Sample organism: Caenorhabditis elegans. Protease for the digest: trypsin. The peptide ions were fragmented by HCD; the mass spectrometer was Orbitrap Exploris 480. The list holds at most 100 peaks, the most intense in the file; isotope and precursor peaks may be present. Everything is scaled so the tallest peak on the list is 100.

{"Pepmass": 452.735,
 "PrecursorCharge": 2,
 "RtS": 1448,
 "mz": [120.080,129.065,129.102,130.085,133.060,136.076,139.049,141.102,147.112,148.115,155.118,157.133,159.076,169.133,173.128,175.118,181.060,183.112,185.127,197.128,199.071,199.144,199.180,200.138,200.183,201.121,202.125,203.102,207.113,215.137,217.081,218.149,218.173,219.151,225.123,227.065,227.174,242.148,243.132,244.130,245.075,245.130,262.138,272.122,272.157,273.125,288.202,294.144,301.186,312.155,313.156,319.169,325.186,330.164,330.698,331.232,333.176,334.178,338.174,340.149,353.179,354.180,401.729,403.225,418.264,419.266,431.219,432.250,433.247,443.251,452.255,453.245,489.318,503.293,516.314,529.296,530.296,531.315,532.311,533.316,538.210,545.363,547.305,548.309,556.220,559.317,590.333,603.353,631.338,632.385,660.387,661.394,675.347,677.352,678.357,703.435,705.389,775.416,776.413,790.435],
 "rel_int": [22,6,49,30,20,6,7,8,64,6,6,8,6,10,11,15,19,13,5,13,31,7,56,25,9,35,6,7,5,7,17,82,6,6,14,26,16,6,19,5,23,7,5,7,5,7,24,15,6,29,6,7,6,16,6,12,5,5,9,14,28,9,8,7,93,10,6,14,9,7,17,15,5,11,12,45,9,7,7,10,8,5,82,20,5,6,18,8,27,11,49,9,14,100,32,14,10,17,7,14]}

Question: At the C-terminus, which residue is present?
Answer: K, that is, lysine.

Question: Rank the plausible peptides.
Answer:
1. EDLESIAK 99%

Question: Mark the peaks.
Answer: {"147.112": "y1", "218.149": "y2", "331.232": "y3", "418.264": "y4", "547.305": "y5", "660.387": "y6", "330.698": "y6(2+)", "775.416": "y7", "245.075": "b2", "129.102": "y1-H2O", "130.085": "y1-NH3", "200.138": "y2-H2O", "201.121": "y2-NH3", "529.296": "y5-H2O", "227.065": "b2-H2O", "340.149": "b3-H2O", "556.220": "b5-H2O", "217.081": "a2", "330.164": "a3", "272.157": "internal SIA", "148.115": "y1+i", "202.125": "y2-NH3+i", "219.151": "y2+i", "419.266": "y4+i", "530.296": "y5-H2O+i", "548.309": "y5+i", "661.394": "y6+i", "776.413": "y7+i"}

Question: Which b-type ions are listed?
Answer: b2.

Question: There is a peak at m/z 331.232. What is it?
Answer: The peak at m/z 331.232 is assigned to y3, which represents the last 3 residues (IAK), charge 1+.

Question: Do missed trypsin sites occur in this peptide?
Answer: None present.

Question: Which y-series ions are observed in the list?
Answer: y1, y2, y3, y4, y5, y6 and y7.